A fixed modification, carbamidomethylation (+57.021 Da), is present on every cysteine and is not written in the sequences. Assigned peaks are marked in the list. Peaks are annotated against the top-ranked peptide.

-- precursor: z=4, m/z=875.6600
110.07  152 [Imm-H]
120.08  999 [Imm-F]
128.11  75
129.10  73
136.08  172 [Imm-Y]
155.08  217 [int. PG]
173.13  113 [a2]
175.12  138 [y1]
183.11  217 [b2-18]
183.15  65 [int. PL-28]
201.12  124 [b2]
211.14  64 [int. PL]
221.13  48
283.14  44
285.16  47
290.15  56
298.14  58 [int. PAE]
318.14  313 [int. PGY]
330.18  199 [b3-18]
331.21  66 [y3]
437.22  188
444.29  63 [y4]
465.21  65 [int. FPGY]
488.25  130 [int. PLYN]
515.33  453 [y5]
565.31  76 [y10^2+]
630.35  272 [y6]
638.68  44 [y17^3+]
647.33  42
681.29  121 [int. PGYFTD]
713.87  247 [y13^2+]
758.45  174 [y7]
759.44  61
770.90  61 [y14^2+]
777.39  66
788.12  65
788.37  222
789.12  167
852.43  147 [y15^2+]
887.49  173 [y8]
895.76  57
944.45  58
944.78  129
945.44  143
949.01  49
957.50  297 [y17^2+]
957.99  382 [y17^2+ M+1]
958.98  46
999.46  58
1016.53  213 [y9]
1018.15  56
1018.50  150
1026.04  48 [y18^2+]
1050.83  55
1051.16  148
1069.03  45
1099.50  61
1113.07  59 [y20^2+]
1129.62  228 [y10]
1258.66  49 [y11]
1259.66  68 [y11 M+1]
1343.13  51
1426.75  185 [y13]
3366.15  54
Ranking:
* VTFPGYFTDSCSSHPLYNPAELEEKDAIGVR	secure, 99%
Modifications: only the fixed ones
Matched intensity: 74%
Bond coverage: 17 of 30
Source protein: Isopentenyl-diphosphate delta-isomerase 2 (IDI2, Q9BXS1)
Taxon: Homo sapiens
Precursor neutral mass: 3498.611 Da

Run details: The sample originates from Homo sapiens. The digest was prepared with trypsin. How were the ions fragmented? By HCD.